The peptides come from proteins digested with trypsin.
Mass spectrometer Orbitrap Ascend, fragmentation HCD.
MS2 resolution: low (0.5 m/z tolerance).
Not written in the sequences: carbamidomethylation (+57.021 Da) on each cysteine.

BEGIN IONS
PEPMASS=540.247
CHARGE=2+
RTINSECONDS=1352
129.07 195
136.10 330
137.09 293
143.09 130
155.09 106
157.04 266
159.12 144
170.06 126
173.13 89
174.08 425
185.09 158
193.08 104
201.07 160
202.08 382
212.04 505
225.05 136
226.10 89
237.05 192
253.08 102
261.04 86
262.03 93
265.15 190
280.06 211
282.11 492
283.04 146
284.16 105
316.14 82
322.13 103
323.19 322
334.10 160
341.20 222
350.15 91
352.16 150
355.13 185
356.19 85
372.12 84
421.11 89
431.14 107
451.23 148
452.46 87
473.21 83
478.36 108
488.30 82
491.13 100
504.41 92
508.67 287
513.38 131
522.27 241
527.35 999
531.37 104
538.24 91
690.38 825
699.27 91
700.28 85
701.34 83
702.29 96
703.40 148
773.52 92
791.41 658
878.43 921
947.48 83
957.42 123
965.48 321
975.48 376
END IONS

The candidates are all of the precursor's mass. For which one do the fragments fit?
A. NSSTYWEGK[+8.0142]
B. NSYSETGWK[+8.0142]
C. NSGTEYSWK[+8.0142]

Chosen: A (NSSTYWEGK[+8.0142]).

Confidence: firm, 99%
Explained peaks:
  136.10 Y immonium
  155.09 y(1)+
  159.12 W immonium
  174.08 a(2)+
  185.09 b(2)-NH3+
  202.08 b(2)+
  212.04 y(2)+
  323.19 y(3)-H2O+
  341.20 y(3)+
  372.12 b(4)-H2O+
  527.35 y(4)+
  531.37 precursor-H2O++
  690.38 y(5)+
  791.41 y(6)+
  878.43 y(7)+
  947.48 y(8)-H2O+
  965.48 y(8)+